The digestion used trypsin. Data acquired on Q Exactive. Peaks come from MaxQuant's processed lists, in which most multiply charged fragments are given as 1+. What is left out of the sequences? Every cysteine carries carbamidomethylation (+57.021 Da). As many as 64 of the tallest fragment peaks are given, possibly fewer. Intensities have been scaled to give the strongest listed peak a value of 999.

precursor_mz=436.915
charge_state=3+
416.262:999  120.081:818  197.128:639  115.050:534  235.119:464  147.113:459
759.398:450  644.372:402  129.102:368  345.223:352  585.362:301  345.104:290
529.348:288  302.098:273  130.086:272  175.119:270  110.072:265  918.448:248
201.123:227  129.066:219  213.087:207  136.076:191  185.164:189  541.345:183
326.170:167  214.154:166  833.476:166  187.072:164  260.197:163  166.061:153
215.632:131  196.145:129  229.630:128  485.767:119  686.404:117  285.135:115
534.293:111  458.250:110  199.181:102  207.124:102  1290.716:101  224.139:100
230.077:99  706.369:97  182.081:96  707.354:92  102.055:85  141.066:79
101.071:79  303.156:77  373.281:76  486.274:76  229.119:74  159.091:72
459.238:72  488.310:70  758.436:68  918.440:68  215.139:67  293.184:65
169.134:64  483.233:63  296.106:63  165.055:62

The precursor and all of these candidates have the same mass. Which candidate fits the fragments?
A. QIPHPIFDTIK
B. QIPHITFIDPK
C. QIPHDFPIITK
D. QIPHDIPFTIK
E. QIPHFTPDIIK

E; QIPHFTPDIIK. A count of matched b and y ions gives 6 for A, 4 for B, 4 for C, 5 for D and 10 for E.

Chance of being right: 99%
Labelled peaks:
* 101.071 = a1
* 110.072 = imm H
* 120.081 = imm F
* 129.102 = y1-H2O
* 130.086 = y1-NH3
* 147.113 = y1
* 214.154 = a2
* 224.139 = b2-H2O
* 229.630 = b4-H2O²⁺
* 260.197 = y2
* 293.184 = y5²⁺
* 326.170 = internal PDI
* 373.281 = y3
* 458.250 = b4-H2O
* 459.238 = b4-NH3
* 483.233 = internal PHFT
* 485.767 = y8²⁺
* 488.310 = y4
* 534.293 = y9²⁺
* 585.362 = y5
* 686.404 = y6
* 706.369 = b6-H2O
* 707.354 = b6-NH3
* 833.476 = y7
* 918.448 = b8-H2O